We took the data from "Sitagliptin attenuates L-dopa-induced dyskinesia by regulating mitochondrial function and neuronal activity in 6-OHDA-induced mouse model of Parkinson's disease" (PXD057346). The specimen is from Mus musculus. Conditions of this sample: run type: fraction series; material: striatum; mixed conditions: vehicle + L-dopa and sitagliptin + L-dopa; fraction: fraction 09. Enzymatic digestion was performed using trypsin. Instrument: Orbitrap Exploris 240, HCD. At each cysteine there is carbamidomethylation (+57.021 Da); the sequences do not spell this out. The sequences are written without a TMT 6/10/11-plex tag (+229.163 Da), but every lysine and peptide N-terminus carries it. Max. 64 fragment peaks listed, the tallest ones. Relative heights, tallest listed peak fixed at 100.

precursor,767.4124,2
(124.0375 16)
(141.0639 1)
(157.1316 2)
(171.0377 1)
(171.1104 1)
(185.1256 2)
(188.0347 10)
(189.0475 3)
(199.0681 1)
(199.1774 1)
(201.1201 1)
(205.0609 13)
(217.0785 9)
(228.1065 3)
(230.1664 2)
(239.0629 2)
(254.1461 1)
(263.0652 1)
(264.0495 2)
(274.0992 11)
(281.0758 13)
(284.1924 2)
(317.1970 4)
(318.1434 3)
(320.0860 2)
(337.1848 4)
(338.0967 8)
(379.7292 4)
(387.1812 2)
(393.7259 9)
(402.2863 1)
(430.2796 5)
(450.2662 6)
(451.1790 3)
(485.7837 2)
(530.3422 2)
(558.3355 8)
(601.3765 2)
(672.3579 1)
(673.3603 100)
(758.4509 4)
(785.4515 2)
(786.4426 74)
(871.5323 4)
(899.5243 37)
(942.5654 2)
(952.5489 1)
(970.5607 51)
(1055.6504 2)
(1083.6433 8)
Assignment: SLQDIIAILGM(ox)D
Estimated probability: 99%
Precursor error: -14.4 ppm
Intensity explained: 84%
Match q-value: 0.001
Protein match: ATP synthase F(1) complex catalytic subunit beta, mitochondrial (Atp5f1b, P56480)
Protein's organism: Mus musculus
Assigned peaks: 157.1316 internal-IA-CO; 171.1104 internal-LG; 185.1256 internal-IA; 205.0609 internal-GM(ox); 217.0785 y2-CH4SO; 230.1664 intact tag; 263.0652 y2-H2O; 274.0992 y3-CH4SO; 281.0758 y2; 284.1924 internal-ILG; 317.1970 b1; 318.1434 internal-LGM(ox); 320.0860 y3-H2O; 338.0967 y3; 387.1812 y4-CH4SO; 402.2863 a2; 430.2796 b2; 451.1790 y4; 530.3422 a3; 558.3355 b3; 673.3603 b4; 758.4509 a5; 786.4426 b5; 871.5323 a6; 899.5243 b6; 942.5654 a7; 952.5489 b7-H2O; 970.5607 b7; 1055.6504 a8; 1083.6433 b8